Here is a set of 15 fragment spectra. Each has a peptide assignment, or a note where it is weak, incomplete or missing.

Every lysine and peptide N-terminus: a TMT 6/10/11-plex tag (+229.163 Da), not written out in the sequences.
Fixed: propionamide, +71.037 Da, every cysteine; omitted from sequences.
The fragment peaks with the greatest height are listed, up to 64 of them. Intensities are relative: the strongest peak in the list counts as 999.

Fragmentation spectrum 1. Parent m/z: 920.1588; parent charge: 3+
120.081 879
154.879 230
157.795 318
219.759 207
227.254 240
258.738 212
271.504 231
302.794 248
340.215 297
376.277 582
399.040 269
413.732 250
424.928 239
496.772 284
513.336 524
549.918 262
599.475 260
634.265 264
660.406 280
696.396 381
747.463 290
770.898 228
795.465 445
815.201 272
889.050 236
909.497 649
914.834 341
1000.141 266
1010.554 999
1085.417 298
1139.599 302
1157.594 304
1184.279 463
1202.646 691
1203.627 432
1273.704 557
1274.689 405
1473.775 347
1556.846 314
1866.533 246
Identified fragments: y1 = 376.277; y2 = 513.336; y3 = 660.406; y8 = 1202.646; b4 = 696.396; b5 = 795.465; b6 = 909.497; b7 = 1010.554; b12 = 1556.846; immonium F = 120.081
Rank 1: VGFYVNTFQSIAGLEENFHK
Reliability: 90%
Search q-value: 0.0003; Neutral mass: 2757.455 Da

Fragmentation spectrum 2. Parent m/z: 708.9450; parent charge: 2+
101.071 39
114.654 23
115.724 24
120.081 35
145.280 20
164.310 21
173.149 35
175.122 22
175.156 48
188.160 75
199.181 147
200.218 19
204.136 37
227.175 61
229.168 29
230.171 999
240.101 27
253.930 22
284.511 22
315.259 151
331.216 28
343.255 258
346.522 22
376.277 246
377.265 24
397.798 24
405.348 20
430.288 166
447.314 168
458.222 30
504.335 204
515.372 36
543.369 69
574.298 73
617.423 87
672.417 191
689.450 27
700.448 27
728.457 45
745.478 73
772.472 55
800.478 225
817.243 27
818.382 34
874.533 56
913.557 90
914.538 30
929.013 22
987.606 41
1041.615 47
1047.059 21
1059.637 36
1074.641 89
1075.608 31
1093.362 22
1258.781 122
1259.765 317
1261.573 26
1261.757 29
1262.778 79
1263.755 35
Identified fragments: y1 = 376.277; y2 = 504.335; y3 = 617.423; y4 = 745.478; y5 = 874.533; y6 = 987.606; y7 = 1074.641; b1 = 343.255; b2 = 430.288; b3 = 543.369; b4 = 672.417; b5 = 800.478; b6 = 913.557; b7 = 1041.615; y4-17 = 728.457; a1 = 315.259; a3 = 515.372; immonium Q = 101.071; intact tag = 230.171
Rank 1: LSLEQIQK
Reliability: 99%
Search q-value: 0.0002; Neutral mass: 1415.875 Da

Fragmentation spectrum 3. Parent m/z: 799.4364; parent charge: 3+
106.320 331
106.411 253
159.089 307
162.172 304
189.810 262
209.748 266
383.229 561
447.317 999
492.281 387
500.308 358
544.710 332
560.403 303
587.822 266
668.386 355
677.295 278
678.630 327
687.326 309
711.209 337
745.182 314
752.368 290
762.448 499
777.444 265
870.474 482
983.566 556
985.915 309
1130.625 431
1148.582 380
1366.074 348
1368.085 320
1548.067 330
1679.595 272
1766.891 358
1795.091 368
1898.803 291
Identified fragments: y2 = 447.317; y3 = 560.403; b3 = 500.308; b6 = 870.474; b7 = 983.566; b8 = 1130.625
Rank 1: QAAPCVLFFDELDSIAK
Reliability: 90%
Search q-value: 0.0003; Neutral mass: 2395.287 Da

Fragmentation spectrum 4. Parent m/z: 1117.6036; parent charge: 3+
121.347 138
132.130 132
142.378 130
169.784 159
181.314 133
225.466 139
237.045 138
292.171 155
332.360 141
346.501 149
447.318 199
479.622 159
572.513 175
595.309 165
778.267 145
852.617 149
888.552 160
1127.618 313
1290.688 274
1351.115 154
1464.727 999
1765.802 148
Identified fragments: y2 = 447.318; b8 = 1127.618; b9 = 1290.688; b10 = 1464.727; internal-PPETAV = 595.309
Rank 1: EAILNDEIYCPPETAVLLASYAVQAK
Reliability: 60%
Neutral mass: 3349.789 Da

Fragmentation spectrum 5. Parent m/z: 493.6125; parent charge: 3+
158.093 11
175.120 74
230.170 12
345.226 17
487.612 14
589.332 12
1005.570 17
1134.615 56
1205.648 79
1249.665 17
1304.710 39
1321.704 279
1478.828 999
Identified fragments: y1 = 175.120; y3 = 345.226; b5 = 1005.570; b6 = 1134.615; b7 = 1205.648; b8 = 1304.710; y1-17 = 158.093; parent-18(3+) = 487.612; parent = 1478.828; intact tag = 230.170
Rank 1: DKSSEEAVR
Reliability: 99%
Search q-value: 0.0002; Neutral mass: 1477.816 Da

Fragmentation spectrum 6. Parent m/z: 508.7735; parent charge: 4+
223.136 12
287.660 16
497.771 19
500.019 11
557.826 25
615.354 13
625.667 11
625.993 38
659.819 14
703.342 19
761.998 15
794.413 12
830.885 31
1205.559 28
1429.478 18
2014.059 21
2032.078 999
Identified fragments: y3(2+) = 223.136; y4(2+) = 287.660; y5 = 703.342; y10 = 1205.559; y11(2+) = 659.819; b8(2+) = 557.826; b12(2+) = 794.413; parent = 2032.078
Rank 1: RLQSIGTENTEENRR
Reliability: 90%
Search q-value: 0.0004; Neutral mass: 2031.065 Da

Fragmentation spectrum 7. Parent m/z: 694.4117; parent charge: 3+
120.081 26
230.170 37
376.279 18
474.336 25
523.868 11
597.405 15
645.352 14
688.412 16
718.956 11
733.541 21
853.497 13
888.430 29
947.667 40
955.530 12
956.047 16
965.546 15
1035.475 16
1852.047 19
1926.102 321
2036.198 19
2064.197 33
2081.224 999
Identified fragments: y1 = 376.279; y2 = 733.541; y4 = 947.667; y4(2+) = 474.336; y5(2+) = 523.868; y6(2+) = 597.405; y8(2+) = 718.956; b4 = 645.352; b6 = 888.430; b7 = 1035.475; parent-18(3+) = 688.412; parent = 2081.224; immonium F = 120.081; intact tag = 230.170
Rank 1: TNAENEFVTIKK
Reliability: 90%
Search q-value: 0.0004; Neutral mass: 2080.213 Da

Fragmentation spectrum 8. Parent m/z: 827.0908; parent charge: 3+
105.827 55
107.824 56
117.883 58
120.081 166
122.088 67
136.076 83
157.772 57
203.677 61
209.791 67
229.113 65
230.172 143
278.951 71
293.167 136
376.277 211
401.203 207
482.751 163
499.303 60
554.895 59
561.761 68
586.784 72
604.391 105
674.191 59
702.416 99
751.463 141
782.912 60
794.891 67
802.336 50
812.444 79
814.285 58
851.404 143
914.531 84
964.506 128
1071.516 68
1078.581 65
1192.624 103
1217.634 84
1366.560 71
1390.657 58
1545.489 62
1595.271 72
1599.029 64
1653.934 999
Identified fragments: y1 = 376.277; y3 = 604.391; y4 = 751.463; y5 = 914.531; b5 = 851.404; b6 = 964.506; b8 = 1192.624; immonium F = 120.081; immonium Y = 136.076; intact tag = 230.172
Rank 1: SNEYQLIDCAQYFLDK
Reliability: 90%
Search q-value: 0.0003; Neutral mass: 2478.251 Da

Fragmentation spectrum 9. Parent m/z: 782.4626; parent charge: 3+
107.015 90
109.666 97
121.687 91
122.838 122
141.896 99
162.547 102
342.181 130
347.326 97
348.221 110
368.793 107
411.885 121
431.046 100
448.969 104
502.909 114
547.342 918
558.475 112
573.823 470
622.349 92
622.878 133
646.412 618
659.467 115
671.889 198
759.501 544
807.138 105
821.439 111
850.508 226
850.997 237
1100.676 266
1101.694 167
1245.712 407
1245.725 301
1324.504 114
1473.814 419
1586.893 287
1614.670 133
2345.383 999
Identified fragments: y3 = 547.342; y4 = 646.412; y5 = 759.501; y8 = 1100.676; b6(2+) = 573.823; b7 = 1245.712; b8(2+) = 671.889; b9 = 1473.814; b10 = 1586.893; y13-18(2+) = 821.439; parent = 2345.383
Rank 1: VKDTEDVPMILVGNK
Reliability: 99%
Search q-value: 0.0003; Neutral mass: 2344.366 Da

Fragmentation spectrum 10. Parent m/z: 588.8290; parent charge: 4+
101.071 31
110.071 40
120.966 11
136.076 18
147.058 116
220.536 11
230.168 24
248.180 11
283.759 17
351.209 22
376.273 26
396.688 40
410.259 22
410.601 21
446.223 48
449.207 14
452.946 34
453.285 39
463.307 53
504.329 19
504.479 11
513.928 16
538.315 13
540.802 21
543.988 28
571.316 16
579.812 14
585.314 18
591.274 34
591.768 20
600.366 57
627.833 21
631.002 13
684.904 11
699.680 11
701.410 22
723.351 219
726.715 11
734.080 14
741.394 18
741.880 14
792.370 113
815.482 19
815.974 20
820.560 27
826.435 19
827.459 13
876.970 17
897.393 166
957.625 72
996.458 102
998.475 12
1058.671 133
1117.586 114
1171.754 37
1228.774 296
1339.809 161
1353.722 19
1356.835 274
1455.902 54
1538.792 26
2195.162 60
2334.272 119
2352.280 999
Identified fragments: y1 = 376.273; y2 = 463.307; y3 = 600.366; y4 = 701.410; y4(2+) = 351.209; b5(2+) = 540.802; b6(2+) = 627.833; b7 = 1353.722; b8(2+) = 741.394; b9 = 1538.792; b10(2+) = 826.435; b11(2+) = 876.970; parent = 2352.280; immonium Q = 101.071; immonium H = 110.071; immonium Y = 136.076; intact tag = 230.168
Rank 1: KYNTDCVQGLTHSK
Reliability: 90%
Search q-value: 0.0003; Neutral mass: 2351.287 Da

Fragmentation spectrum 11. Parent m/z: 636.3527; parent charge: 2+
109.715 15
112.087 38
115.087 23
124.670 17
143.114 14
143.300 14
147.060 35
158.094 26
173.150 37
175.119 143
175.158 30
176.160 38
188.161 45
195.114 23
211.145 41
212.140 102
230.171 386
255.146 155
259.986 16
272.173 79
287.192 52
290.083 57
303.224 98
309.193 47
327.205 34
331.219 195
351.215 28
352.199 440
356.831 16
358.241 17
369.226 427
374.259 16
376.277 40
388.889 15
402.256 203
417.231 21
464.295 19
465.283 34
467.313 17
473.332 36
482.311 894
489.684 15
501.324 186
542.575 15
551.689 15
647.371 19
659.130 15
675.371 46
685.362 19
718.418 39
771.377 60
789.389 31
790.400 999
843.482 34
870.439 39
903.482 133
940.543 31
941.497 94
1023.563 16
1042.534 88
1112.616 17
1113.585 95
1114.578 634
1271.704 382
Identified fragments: y1 = 175.119; y2 = 272.173; y3 = 369.226; y4 = 482.311; y8 = 941.497; b1 = 331.219; b2 = 402.256; b3 = 501.324; b4 = 675.371; b5 = 790.400; b6 = 903.482; y1-17 = 158.094; y2-17 = 255.146; y3-18 = 351.215; y3-17 = 352.199; y4-17 = 465.283; a1 = 303.224; a2 = 374.259; a3 = 473.332; parent = 1271.704; internal-PP = 195.114; internal-IP = 211.145; internal-CD = 290.083; immonium R-17 = 112.087; intact tag = 230.171
Rank 1: TAVCDIPPR
Reliability: 99%
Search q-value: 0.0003; Neutral mass: 1270.691 Da

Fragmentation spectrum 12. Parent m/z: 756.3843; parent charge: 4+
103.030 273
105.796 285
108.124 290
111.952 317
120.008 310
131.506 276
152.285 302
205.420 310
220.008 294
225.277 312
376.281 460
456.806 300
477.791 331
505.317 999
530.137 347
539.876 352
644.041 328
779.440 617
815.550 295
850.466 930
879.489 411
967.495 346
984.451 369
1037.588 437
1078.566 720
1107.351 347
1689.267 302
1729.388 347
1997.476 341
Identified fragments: y1 = 376.281; y2 = 505.317; y6 = 879.489; b4 = 779.440; b5 = 850.466; b7 = 1078.566
Rank 1: LCYVALDFEQEMATAASSSSLEK
Reliability: 90%
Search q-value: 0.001; Neutral mass: 3021.508 Da

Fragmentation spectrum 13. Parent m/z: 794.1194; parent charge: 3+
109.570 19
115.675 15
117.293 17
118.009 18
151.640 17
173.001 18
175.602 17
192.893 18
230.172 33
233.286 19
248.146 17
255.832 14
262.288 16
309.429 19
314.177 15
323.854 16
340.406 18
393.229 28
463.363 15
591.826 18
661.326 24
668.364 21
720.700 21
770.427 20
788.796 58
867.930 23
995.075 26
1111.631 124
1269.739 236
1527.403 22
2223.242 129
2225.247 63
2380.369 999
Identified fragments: y9 = 1269.739; b1 = 393.229; b4 = 770.427; b7 = 1111.631; intact tag = 230.172
Rank 1: YYITIIDAPGHRDFIK
Reliability: 60%
Neutral mass: 2379.336 Da

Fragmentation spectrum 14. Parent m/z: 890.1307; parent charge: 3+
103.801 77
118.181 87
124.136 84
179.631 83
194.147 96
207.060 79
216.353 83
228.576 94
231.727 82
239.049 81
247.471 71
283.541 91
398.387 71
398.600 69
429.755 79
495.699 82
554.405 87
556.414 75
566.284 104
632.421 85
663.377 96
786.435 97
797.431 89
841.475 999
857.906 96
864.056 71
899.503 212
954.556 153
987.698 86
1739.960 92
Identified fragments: y6 = 841.475; y7 = 954.556; b6 = 786.435; b7 = 899.503
Rank 1: DDGGIVICEAQNQALPSGHSK
Reliability: 60%
Neutral mass: 2667.370 Da

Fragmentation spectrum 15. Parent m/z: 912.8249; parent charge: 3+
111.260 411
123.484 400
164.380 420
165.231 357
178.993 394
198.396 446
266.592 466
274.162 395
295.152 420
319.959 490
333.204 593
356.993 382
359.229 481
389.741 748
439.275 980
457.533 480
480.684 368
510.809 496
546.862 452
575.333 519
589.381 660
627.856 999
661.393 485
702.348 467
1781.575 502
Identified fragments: y3 = 589.381; b5(2+) = 333.204; b6(2+) = 389.741; b7(2+) = 439.275; b10(2+) = 627.856
Rank 1: GAHGIIVVYDVTDQESYANVK
Reliability: 90%
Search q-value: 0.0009; Neutral mass: 2735.453 Da

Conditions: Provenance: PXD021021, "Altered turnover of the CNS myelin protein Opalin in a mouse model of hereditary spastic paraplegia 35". The material is from Mus musculus. The peptides come from proteins digested with trypsin. Instrument for these spectra: LTQ Orbitrap Velos. Peaks come from MaxQuant's processed lists, in which most multiply charged fragments are given as 1+.